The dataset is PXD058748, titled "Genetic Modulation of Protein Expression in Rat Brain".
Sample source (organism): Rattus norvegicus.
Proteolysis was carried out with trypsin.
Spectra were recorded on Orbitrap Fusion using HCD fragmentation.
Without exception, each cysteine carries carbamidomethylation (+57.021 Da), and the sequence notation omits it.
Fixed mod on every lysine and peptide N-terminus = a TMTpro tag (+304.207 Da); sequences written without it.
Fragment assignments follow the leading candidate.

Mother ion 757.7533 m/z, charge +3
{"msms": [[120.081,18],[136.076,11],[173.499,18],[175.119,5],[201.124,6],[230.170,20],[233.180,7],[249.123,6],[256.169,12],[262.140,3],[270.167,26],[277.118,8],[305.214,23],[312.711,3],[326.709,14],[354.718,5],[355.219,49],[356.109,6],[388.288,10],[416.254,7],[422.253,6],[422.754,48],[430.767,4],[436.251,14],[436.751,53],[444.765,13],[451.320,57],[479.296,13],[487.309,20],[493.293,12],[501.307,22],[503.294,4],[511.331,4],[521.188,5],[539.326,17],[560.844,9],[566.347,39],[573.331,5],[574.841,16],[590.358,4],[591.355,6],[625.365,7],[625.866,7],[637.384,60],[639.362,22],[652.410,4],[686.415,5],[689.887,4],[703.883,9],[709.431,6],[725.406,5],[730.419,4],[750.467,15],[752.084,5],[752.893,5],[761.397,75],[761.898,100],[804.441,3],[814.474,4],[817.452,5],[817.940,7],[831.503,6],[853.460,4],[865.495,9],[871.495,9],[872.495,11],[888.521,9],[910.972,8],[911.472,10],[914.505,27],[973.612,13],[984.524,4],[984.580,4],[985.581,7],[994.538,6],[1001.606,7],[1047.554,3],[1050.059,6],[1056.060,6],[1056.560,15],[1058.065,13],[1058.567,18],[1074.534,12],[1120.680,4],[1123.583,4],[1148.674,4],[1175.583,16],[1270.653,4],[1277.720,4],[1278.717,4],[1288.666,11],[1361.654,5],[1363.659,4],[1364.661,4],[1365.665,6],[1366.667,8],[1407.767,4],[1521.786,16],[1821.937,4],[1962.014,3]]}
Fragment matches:
  451.320 y1 +K
  566.347 y2 +D
  637.384 y3 +A
  750.467 y4 +I
  865.495 y5 +D
  994.538 y6 +E
  1123.583 y7 +E
  1270.653 y8 +F
  590.358 b2 +RE
  831.503 b4 +IQ
  416.254 b4^2+
  888.521 b5 +G
  444.765 b5^2+
  1001.606 b6 +L
  501.307 b6^2+
  1148.674 b7 +F
  574.841 b7^2+
  1277.720 b8 +E
  639.362 b8^2+
  703.883 b9^2+ +E
  1521.786 b10 +D
  761.397 b10^2+
  817.940 b11^2+ +I
  853.460 b12^2+ +A
  910.972 b13^2+ +D
  573.331 b2-17
  686.415 b3-17
  814.474 b4-17
  871.495 b5-17
  436.251 b5-17^2+
  984.580 b6-17
  973.612 a6
  1120.680 a7
  752.084 precursor-17^3+
  521.188 internal FEED
  120.081 Imm-F
  305.214 tag ion
  761.898 b10^2+ 13C
  911.472 b13^2+ 13C
  1278.717 b8 13C
Best match: REIQGLFEEDIADK
Estimated probability: 99%
PTMs: only the fixed ones
Molecular formula: C88[13C]14H165N21[15N]4O32
Monoisotopic mass: 2270.2404 Da
Mass error: -1.0 ppm
Taxon: Rattus norvegicus